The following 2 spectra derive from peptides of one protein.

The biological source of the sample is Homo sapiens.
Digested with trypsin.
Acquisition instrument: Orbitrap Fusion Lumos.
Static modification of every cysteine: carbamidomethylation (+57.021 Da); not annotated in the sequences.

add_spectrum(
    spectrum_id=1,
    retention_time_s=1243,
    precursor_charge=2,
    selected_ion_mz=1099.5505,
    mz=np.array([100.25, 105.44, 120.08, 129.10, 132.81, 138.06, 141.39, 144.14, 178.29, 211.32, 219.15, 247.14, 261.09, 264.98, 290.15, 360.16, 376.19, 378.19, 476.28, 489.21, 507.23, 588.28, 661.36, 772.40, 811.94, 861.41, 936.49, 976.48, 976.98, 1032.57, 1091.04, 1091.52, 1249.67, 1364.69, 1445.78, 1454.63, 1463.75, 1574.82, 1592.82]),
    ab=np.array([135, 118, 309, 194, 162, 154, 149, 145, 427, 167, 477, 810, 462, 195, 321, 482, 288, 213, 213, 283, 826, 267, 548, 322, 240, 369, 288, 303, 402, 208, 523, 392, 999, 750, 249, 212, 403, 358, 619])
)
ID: FVMEVEVDGQKFQGAGSNKK
Assignment confidence: high
Lower-ranked matches: n/a
Peaks accounted for: 1249.67 is y12 | 507.23 is b4 | 247.14 is b2 | 1364.69 is y13 | 1592.82 is y15 | 661.36 is y7 | 1091.04 is prec-NH3++ | 360.16 is internal-VME | 219.15 is a2 | 261.09 is internal-ME | 1463.75 is y14 | 976.98 is y18++ M+1 | 1574.82 is y15-H2O | 772.40 is y8-NH3 | 120.08 is F immonium | 976.48 is y18++ | 936.49 is y9 | 588.28 is b5-H2O | 378.19 is b3 | 476.28 is y4 | 129.10 is y1-H2O

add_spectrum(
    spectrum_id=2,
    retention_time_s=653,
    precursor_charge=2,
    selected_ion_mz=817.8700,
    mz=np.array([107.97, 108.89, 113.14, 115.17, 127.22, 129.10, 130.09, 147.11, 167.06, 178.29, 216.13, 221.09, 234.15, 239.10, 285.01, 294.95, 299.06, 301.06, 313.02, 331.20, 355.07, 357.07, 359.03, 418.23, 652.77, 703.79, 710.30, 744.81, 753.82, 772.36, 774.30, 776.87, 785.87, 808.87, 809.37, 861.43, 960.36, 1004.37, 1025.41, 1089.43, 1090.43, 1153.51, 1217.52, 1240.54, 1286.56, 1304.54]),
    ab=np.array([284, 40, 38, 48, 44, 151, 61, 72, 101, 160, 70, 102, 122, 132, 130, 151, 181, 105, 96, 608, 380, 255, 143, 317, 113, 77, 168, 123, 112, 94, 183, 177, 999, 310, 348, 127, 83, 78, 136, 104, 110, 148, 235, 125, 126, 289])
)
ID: RPM[Oxidation]EEDGEEKSPSK
Assignment confidence: high
Lower-ranked matches: n/a
Peaks accounted for: 785.87 is prec-CH4SO++ | 331.20 is y3 | 809.37 is prec-NH3++ | 418.23 is y4 | 808.87 is prec-H2O++ | 1304.54 is b11 | 1217.52 is b10 | 774.30 is b6 | 129.10 is y1-H2O | 1153.51 is b10-CH4SO | 1025.41 is b9-CH4SO | 861.43 is y8 | 1240.54 is b11-CH4SO | 744.81 is b13++ | 234.15 is y2 | 652.77 is b11++ | 1090.43 is b9 M+1 | 1089.43 is b9 | 960.36 is b8 | 147.11 is y1 | 216.13 is y2-H2O | 130.09 is y1-NH3

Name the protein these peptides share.
Interleukin enhancer-binding factor 3 (ILF3, Q12906).

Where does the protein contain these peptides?
RPMEEDGEEKSPSK (372-385), FVMEVEVDGQKFQGAGSNKK (555-574).

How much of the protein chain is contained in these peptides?
34 of 894 residues; coverage 4%.